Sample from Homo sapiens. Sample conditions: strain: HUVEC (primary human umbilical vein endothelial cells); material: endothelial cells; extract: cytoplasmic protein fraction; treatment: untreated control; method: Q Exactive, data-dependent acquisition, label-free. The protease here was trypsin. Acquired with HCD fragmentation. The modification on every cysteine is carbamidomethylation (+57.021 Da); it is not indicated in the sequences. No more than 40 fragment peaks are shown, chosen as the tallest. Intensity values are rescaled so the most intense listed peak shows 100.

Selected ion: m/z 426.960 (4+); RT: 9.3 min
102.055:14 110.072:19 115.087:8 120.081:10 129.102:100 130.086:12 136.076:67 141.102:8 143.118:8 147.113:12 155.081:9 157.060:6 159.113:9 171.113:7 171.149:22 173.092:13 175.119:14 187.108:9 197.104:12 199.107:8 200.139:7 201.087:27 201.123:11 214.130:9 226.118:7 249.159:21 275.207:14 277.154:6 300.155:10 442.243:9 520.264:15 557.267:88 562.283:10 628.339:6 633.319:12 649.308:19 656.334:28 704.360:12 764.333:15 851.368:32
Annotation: y1 = 147.113, y4 = 520.264, y5 = 649.308, y6 = 764.333, y7 = 851.368, b2 = 214.130, b4 = 442.243, b5 = 557.267, b6 = 656.334, y1-H2O = 129.102, y1-NH3 = 130.086, y2-NH3 = 187.108, b2-NH3 = 197.104, a6 = 628.339, E immonium = 102.055
Interpretation: GRVEDVVVSDECRGK (high, 90%)
Mods: only the fixed ones
Cleavages seen: 9 of 14
Taxon: Homo sapiens